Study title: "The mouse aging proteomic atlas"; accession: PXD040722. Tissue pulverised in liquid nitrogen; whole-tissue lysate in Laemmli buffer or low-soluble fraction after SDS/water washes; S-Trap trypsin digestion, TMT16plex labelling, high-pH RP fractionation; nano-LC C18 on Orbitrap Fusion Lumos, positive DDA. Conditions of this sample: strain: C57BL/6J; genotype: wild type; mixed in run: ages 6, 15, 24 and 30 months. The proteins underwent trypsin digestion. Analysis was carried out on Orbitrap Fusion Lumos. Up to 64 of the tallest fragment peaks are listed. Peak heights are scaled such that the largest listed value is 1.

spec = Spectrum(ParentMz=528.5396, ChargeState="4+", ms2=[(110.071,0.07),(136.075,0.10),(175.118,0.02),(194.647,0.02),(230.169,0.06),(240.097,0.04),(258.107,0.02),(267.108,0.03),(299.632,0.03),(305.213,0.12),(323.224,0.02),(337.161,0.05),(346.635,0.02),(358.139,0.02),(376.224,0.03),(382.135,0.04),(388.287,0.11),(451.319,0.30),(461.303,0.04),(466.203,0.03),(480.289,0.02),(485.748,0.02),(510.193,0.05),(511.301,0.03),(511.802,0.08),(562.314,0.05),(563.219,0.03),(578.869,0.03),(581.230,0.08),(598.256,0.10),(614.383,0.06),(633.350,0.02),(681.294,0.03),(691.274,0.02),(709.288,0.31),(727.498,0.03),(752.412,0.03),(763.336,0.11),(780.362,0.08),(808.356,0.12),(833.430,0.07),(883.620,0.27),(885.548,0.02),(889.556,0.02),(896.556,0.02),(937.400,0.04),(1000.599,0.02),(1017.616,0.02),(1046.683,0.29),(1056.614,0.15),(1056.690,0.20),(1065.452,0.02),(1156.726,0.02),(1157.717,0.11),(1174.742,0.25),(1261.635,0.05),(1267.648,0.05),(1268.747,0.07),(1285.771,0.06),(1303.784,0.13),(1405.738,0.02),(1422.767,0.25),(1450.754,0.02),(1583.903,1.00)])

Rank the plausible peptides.
1) AQHEDQVEQYK(+304.21)K(+304.21) | 0.99

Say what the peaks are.
110.071 (immonium H); 136.075 (immonium Y); 240.097 (int EQ-H2O); 258.107 (int EQ); 267.108 (int HE); 305.213 (cleaved tag); 337.161 (b3); 346.635 (b6-NH3++); 382.135 (int HED); 451.319 (y1); 466.203 (b4); 510.193 (int QHED); 563.219 (b5-H2O); 581.230 (b5); 681.294 (a6); 691.274 (b6-H2O); 709.288 (b6); 780.362 (a7); 808.356 (b7); 883.620 (y2); 937.400 (b8); 1046.683 (y3); 1065.452 (b9); 1156.726 (y4-H2O); 1157.717 (y4-NH3); 1174.742 (y4); 1285.771 (y5-H2O); 1303.784 (y5)